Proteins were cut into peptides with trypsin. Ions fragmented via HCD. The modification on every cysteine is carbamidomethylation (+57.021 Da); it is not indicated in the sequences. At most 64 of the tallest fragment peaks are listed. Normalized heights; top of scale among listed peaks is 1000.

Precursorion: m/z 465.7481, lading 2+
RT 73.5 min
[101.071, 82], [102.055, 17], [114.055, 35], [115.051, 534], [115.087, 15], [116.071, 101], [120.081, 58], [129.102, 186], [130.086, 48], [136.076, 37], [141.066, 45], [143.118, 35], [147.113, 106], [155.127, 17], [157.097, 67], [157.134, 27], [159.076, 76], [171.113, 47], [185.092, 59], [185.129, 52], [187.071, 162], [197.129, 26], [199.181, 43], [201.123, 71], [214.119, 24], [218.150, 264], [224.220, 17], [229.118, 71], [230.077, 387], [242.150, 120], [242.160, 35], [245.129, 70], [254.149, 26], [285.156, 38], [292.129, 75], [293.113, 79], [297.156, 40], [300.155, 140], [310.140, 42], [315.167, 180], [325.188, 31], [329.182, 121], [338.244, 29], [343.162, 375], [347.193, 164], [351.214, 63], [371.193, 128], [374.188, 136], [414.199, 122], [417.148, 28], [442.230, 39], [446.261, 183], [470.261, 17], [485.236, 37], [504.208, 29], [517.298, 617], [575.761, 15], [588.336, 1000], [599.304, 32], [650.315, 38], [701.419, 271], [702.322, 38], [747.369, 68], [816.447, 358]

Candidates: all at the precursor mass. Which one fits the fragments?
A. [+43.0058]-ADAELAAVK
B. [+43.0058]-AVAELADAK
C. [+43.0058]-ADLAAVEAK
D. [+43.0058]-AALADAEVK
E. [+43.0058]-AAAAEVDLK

Answer: C
Matches (b and y ions) = 6 for A, 8 for B, 14 for C, 5 for D and 3 for E.

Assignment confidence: 0.99
Interpreted peaks: imm E 102.055; b1 115.051; y1-H2O 129.102; y1-NH3 130.086; int AV-CO 143.118; y1 147.113; int LA-CO 157.134; int AV 171.113; int LA 185.129; y2-NH3 201.123; y2 218.150; int DL 229.118; b2 230.077; int AAV 242.150; int DLA 300.155; a3 315.167; y3-H2O 329.182; b3 343.162; y3 347.193; y7²⁺ 351.214; int DLAA 371.193; b4 414.199; y4 446.261; b5 485.236; y5 517.298; y6 588.336; y7 701.419; y8 816.447